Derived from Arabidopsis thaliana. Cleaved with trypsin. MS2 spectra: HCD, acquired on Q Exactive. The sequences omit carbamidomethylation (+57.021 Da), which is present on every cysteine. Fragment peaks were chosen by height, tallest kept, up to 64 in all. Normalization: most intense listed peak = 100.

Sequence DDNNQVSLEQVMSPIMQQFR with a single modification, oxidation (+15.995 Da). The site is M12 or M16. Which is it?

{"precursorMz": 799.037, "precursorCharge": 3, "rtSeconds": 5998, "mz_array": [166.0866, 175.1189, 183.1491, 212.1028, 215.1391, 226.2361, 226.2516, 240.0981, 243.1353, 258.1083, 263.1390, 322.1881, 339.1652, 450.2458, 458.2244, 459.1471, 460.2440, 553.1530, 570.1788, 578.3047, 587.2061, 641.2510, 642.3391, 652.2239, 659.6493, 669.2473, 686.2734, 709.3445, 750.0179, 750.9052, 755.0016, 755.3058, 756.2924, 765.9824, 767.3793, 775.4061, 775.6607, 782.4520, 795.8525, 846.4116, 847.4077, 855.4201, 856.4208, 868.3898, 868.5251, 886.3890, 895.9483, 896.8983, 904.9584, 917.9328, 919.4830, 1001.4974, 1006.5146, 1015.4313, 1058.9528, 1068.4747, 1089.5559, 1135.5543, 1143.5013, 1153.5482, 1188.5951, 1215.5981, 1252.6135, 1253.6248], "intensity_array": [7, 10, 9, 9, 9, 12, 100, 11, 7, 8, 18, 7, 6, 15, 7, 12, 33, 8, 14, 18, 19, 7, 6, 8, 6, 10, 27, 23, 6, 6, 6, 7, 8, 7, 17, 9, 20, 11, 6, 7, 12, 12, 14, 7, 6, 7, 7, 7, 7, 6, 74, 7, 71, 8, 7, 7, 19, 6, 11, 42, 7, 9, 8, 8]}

A modification at M12 accounts for y7++ at 460.2440, y7 at 919.4830 and y8 at 1006.5146, whereas one at M16 does not. So it is M12: DDNNQVSLEQVM(ox)SPIMQQFR.

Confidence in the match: very strong
Ions assigned: 175.1189 (y1); 215.1391 (int LE-CO); 240.0981 (int EQ-H2O); 243.1353 (int LE); 258.1083 (int EQ); 322.1881 (y2); 450.2458 (y3); 458.2244 (int SLEQ); 459.1471 (b4); 460.2440 (y7++); 570.1788 (b5-NH3); 578.3047 (y4); 587.2061 (b5); 669.2473 (b6-NH3); 686.2734 (b6); 709.3445 (y5); 846.4116 (y14-H2O++); 855.4201 (y14++); 886.3890 (b8); 895.9483 (y15-H2O++); 904.9584 (y15++); 919.4830 (y7); 1006.5146 (y8); 1015.4313 (b9); 1089.5559 (y9-CH4SO); 1143.5013 (b10); 1153.5482 (y9); 1252.6135 (y10); 1253.6248 (y10 isotope)